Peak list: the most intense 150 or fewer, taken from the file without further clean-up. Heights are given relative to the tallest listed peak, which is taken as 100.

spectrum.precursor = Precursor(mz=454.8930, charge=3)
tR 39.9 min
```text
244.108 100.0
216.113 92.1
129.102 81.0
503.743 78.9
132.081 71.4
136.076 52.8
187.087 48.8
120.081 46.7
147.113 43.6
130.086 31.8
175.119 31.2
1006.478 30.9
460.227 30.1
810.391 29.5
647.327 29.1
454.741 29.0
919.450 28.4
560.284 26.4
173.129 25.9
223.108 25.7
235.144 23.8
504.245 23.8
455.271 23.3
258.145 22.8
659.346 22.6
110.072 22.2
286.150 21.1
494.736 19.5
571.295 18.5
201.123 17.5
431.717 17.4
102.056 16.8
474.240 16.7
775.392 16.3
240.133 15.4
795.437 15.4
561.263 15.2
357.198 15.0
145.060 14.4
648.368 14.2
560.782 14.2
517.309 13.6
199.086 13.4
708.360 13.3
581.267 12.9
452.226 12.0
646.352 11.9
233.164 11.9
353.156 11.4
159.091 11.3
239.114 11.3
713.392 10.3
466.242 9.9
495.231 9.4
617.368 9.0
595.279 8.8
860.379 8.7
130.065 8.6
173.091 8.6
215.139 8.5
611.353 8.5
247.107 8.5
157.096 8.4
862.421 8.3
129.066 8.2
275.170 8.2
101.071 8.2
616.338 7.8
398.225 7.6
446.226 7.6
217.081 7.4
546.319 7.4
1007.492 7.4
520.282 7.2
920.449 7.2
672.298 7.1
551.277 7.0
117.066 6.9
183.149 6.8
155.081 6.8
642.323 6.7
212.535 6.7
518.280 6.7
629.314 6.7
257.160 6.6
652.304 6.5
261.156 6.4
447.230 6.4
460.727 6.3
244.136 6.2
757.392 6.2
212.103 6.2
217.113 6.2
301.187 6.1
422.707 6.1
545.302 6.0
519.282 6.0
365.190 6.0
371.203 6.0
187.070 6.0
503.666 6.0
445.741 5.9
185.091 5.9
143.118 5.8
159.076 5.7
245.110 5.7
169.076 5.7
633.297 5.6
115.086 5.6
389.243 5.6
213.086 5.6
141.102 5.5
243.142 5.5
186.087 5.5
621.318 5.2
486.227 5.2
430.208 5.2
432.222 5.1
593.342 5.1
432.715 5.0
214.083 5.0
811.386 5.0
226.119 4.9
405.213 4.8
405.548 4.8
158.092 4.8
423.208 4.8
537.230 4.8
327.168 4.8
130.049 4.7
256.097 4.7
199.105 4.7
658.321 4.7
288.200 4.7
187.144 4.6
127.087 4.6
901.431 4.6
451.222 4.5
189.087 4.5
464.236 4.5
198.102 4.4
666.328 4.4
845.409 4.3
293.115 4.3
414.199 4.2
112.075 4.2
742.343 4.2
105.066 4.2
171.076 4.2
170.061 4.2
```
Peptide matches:
* GWISGSEENKQK | 0.99
Modified residues: none
Formula: C58H91N17O21
Mass error: -0.3 ppm
Bond coverage: 9 of 11
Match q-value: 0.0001
Precursor neutral mass: 1361.657 Da
Matched peaks: imm(Q) = 101.071, imm(E) = 102.056, y1-H2O = 129.102, y1-NH3 = 130.086, y1 = 147.113, imm(W) = 159.091, a2 = 216.113, b2 = 244.108, b2 M+1 = 245.110, y2-H2O = 257.160, y2-NH3 = 258.145, y2 = 275.170, int NKQ = 371.203, y7-H2O 2+ = 422.707, y7-H2O 2+ M+1 = 423.208, y7 2+ = 431.717, y7 2+ M+1 = 432.222, y8-H2O 2+ = 451.222, y8 2+ = 460.227, y8 2+ M+1 = 460.727, y9-H2O 2+ = 494.736, y9-NH3 2+ = 495.231, y9 2+ = 503.743, y9 2+ M+1 = 504.245, y4 = 517.309, y10-H2O 2+ = 551.277, y10 2+ = 560.284, y10 2+ M+1 = 560.782, y5 = 646.352, y6 = 775.392, y7 = 862.421, y8-H2O = 901.431, y8 = 919.450, y8 M+1 = 920.449, y9 = 1006.478
Probably co-isolated: THNVEAPNLQNK (3+, m/z 455.57): b2 = 239.114, y2 = 261.156, b3 = 353.156, b4 = 452.226, b5 = 581.267, y5 = 616.338, b6 = 652.304, y6 = 713.392

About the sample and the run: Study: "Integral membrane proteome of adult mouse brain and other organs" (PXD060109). In terms of species, the sample is from Mus musculus. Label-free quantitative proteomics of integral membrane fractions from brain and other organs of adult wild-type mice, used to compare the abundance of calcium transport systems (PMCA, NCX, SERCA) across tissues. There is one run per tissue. Recorded for this sample: genotype: wild type; material: intestine; extract: integral membrane fraction (carbonate-extracted); time: adult. The proteins were cleaved with trypsin.